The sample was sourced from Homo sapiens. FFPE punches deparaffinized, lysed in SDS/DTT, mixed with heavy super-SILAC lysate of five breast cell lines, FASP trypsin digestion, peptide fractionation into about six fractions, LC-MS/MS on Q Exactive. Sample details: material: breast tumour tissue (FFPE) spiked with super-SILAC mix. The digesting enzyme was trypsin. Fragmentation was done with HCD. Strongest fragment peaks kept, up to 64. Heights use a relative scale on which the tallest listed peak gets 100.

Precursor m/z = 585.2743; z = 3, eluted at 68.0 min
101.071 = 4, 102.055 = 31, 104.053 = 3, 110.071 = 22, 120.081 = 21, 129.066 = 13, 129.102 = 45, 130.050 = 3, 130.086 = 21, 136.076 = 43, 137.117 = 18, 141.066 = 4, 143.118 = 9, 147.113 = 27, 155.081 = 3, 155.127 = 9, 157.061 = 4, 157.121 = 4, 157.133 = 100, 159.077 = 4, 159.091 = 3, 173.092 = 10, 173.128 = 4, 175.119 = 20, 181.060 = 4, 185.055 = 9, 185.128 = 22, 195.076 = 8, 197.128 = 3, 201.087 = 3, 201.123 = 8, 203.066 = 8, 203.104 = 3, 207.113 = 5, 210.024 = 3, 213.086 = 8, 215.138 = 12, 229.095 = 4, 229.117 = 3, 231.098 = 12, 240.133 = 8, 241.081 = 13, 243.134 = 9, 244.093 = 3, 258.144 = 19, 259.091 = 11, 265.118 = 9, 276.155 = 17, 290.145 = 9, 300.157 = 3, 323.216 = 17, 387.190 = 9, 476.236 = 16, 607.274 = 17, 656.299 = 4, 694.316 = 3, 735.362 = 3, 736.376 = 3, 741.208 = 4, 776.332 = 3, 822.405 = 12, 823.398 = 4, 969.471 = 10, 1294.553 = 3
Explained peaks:
157.133	a(2)+
129.102	y(1)-H2O+
102.055	immonium E
147.113	y(1)+
185.128	b(2)+
120.081	immonium F
130.086	y(1)-NH3+
258.144	y(2)-H2O+
276.155	y(2)+
607.274	y(5)+
476.236	y(4)+
241.081	internal EE-H2O
215.138	internal IE-CO
231.098	internal EE-CO
822.405	y(7)+
259.091	internal EE
173.092	internal AE-CO
969.471	y(8)+
387.190	y(3)-H2O+
243.134	internal IE
229.095	internal NN
656.299	y(11)++
104.053	immonium M
201.087	internal AE
244.093	internal EN
776.332	y(13)-H2O++
1294.553	y(11)-NH3+
735.362	y(6)+
203.104	y(3)++
Proposed peptide: AIEENNNFSKMAEEK
Estimated confidence: 80%
Alternatives: ALEENNNFSKMAEEK (20%)
These differ only by I and L, which have the same mass.